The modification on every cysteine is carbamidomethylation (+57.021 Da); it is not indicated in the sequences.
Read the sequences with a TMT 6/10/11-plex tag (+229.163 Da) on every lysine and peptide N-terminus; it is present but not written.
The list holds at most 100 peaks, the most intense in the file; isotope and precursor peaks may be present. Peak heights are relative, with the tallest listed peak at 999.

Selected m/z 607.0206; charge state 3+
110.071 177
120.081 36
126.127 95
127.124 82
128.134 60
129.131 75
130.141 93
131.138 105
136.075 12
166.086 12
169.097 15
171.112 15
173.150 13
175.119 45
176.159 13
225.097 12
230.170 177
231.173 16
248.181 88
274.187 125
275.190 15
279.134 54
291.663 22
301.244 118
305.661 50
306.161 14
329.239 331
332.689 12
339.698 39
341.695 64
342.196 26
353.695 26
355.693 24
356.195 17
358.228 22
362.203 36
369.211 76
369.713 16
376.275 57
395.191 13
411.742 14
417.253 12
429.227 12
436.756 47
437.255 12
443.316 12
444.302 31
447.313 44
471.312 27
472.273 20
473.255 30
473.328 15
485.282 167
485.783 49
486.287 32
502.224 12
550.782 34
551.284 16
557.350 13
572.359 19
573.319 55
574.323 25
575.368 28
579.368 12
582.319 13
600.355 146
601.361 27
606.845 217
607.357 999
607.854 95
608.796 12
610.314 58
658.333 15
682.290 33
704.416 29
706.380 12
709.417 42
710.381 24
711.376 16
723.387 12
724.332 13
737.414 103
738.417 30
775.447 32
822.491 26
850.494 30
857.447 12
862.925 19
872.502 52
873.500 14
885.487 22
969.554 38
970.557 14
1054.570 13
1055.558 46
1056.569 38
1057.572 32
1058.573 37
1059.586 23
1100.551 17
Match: AGLEHLPPAEQAK - 99%
Modifications: only the fixed ones; Formula: C76[13C]8H137N19[15N]2O23; Mass error: -0.3 ppm; Bond coverage: 11 of 12; Order not fixed by the main ion series: A1-G2
Annotation:
376.275  y1
447.313  y2
575.368  y3
704.416  y4
775.447  y5
872.502  y6
436.756  y6^2
969.554  y7
485.282  y7^2
358.228  b2
471.312  b3
600.355  b4
737.414  b5
369.211  b5^2
850.494  b6
443.316  a3
572.359  a4
709.417  a5
395.191  int PPAE
110.071  H immonium
230.170  whole tag
126.127  tag reporter
127.124  tag reporter
128.134  tag reporter
129.131  tag reporter
130.141  tag reporter
131.138  tag reporter
231.173  whole tag+i
369.713  b5^2+i
437.255  y6^2+i
485.783  y7^2+i
486.287  y7^2+2i
601.361  b4+i
738.417  b5+i
873.500  y6+i
970.557  y7+i

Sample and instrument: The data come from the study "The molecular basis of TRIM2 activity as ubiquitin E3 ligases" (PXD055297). Organisms in this study: Homo sapiens and Mus musculus. Recorded for this sample: method: TMT isobaric labelling, high pH reversed-phase fractionation, nanoLC-MS/MS DDA; fraction: fraction 10. Digest: trypsin. Peptides were fragmented with HCD.